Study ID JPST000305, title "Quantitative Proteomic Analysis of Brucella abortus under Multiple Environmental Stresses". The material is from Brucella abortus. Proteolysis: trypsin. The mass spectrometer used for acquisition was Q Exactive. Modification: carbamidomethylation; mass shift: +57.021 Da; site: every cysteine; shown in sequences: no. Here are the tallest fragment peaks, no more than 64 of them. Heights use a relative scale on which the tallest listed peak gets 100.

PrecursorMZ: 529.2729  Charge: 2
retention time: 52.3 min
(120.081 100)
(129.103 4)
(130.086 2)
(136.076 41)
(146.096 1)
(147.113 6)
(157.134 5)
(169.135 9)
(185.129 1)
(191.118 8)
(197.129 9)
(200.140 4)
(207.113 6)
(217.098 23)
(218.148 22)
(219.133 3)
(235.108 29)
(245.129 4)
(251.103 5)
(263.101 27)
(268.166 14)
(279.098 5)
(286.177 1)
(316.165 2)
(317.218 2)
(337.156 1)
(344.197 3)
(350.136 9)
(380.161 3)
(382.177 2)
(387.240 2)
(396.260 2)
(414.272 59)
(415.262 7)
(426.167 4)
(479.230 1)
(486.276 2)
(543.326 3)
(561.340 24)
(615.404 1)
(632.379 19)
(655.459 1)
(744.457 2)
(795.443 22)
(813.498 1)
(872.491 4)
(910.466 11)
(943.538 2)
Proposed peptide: FDYAFPVAK
Confidence: 0.99
PTMs: none | Molecular formula: C53H72N10O13 | Calculated monoisotopic mass: 1056.5280 Da | Error: +3.0 ppm | Share of listed intensity explained: 85% | Backbone bonds with an ion: 8 of 8 | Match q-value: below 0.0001 | Protein's organism: Brucella abortus | Precursor neutral mass: 1056.531 Da | Order taken from the database: none
Labelled peaks: 120.081 [immonium F] | 414.272 [y4] | 136.076 [immonium Y] | 235.108 [a2] | 263.101 [b2] | 561.340 [y5] | 795.443 [y7] | 218.148 [y2] | 632.379 [y6] | 268.166 [int. PVA] | 910.466 [y8] | 197.129 [int. PV] | 169.135 [int. PV-CO] | 350.136 [int. DYA] | 147.113 [y1] | 251.103 [int. DY-CO] | 279.098 [int. DY] | 200.140 [y2-H2O] | 245.129 [int. FP] | 129.103 [y1-H2O] | 426.167 [b3] | 344.197 [int. FPV] | 130.086 [y1-NH3] | 317.218 [y3] | 316.165 [int. AFP] | 396.260 [y4-H2O] | 382.177 [int. YAF] | 479.230 [int. YAFP]